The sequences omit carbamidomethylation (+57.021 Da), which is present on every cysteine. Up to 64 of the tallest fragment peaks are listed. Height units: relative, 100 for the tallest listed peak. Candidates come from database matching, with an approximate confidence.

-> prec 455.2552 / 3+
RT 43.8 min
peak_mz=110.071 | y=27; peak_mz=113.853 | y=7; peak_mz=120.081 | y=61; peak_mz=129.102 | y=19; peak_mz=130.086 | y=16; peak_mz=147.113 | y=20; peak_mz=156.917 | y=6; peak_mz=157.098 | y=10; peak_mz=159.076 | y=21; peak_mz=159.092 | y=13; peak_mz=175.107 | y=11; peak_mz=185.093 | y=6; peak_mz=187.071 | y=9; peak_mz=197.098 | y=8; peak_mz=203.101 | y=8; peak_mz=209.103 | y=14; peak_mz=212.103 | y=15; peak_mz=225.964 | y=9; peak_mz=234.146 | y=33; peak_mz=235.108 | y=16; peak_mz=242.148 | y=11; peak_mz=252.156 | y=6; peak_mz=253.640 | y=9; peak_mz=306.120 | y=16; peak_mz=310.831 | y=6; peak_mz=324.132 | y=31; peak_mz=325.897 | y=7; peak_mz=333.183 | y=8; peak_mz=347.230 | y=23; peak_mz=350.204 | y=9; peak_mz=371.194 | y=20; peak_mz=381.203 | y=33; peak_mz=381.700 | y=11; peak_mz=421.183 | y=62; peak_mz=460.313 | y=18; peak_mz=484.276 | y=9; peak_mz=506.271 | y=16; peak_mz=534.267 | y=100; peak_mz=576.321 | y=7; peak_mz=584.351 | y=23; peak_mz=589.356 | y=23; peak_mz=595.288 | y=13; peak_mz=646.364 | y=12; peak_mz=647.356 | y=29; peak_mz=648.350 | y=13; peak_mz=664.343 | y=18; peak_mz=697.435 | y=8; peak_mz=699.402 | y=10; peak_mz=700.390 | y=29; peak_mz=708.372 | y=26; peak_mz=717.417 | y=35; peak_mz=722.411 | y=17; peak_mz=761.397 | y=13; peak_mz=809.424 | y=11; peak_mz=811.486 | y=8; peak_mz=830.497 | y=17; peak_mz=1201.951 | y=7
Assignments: 110.07 [H immonium], 129.10 [y1-H2O], 130.09 [y1-NH3], 147.11 [y1], 159.08 [AD-CO internal], 187.07 [AD internal], 209.10 [b2], 234.15 [y2], 242.15 [LQ internal], 306.12 [b3-H2O], 324.13 [b3], 347.23 [y3], 350.20 [y6-H2O^2+], 371.19 [LQE internal], 421.18 [b4], 460.31 [y4], 484.28 [LLQE internal], 506.27 [a5], 534.27 [b5], 589.36 [y5], 647.36 [b6], 699.40 [y6-H2O], 700.39 [y6-NH3], 717.42 [y6], 830.50 [y7]
Ranked matches:
#1 HADPLLQEIISK, 0.90
PTMs: none | Theoretical neutral mass: 1362.7507 Da | Precursor error: -5.1 ppm | Explained intensity: 59% | Observed mass: 1362.744 Da | Residues whose order the peaks leave open: H1-A2

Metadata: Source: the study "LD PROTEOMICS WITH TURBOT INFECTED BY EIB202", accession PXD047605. This one is from Scophthalmus maximus. Sample conditions: material: liver lipid droplets; time: 48 hours post-injection; treatment: PBS injection (control). Peptides were produced with trypsin as the protease. Fragmentation: HCD; instrument: Q Exactive HF.